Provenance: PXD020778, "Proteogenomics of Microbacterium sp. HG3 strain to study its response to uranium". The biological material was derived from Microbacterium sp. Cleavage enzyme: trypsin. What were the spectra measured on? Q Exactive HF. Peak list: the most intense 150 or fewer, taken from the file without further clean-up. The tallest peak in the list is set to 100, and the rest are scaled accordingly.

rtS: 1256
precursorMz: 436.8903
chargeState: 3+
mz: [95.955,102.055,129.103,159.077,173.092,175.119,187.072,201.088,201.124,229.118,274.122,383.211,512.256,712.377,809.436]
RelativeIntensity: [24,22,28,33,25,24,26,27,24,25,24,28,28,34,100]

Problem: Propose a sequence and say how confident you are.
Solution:
1. LDAEAPSIEHAR | 99%

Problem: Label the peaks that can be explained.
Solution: y(1)+ +R 175.119, y(3)+ +HA 383.211, y(4)+ +E 512.256, y(6)+ +SI 712.377, y(7)+ +P 809.436, b(2)+ +LD 229.118, a(2)+ 201.124, internal-DA-CO 159.077, internal-AE-CO 173.092, internal-DA 187.072, internal-AE 201.088, imm(E) 102.055

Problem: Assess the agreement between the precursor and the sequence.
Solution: The calculated m/z equals 436.8896; accordingly, the error equals +1.6 ppm.

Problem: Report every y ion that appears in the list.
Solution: y1, y3, y4, y6 and y7.

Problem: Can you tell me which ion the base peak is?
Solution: mz=809.436; ion=y(7)+; description=the last 7 residues (PSIEHAR), charge 1+

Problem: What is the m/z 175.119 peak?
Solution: The peak at m/z 175.119 comes from y(1)+, that is, the last residue (R), charge 1+.